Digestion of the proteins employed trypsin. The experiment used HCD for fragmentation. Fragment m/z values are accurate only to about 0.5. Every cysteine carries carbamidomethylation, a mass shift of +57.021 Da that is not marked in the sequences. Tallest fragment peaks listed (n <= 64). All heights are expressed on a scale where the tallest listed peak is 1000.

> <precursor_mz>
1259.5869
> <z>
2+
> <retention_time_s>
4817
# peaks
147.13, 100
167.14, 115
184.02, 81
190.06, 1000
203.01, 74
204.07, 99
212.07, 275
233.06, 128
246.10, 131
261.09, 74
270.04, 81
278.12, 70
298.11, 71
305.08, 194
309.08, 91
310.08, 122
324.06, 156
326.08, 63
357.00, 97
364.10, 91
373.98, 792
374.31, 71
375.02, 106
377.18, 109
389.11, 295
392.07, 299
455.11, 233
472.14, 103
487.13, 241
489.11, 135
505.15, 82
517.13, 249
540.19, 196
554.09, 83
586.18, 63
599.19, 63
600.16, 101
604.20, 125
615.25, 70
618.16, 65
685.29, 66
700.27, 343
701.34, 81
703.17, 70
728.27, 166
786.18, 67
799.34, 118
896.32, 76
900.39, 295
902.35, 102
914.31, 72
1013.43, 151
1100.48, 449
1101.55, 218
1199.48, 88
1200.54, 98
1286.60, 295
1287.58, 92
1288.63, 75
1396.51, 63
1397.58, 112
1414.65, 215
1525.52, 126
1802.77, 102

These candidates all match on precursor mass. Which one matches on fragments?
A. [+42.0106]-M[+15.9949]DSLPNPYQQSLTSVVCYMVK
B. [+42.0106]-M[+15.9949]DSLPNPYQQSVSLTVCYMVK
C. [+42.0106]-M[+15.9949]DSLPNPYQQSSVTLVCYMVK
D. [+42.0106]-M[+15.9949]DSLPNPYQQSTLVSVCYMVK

B
Number of matched b and y ions: 16 for A, 19 for B, 17 for C and 16 for D.

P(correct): 99%
Ions assigned: 147.13 is y1 | 246.10 is y2 | 377.18 is y3 | 540.19 is y4 | 700.27 is y5 | 799.34 is y6 | 900.39 is y7 | 1013.43 is y8 | 1100.48 is y9 | 1199.48 is y10 | 1286.60 is y11 | 1414.65 is y12 | 1802.77 is y15 | 902.35 is y15^2 | 190.06 is b1 | 305.08 is b2 | 392.07 is b3 | 505.15 is b4 | 1396.51 is y12-H2O | 1397.58 is y12-NH3 | 373.98 is b3-H2O | 487.13 is b4-H2O | 364.10 is a3 | 701.34 is y5 isotope | 1101.55 is y9 isotope | 1287.58 is y11 isotope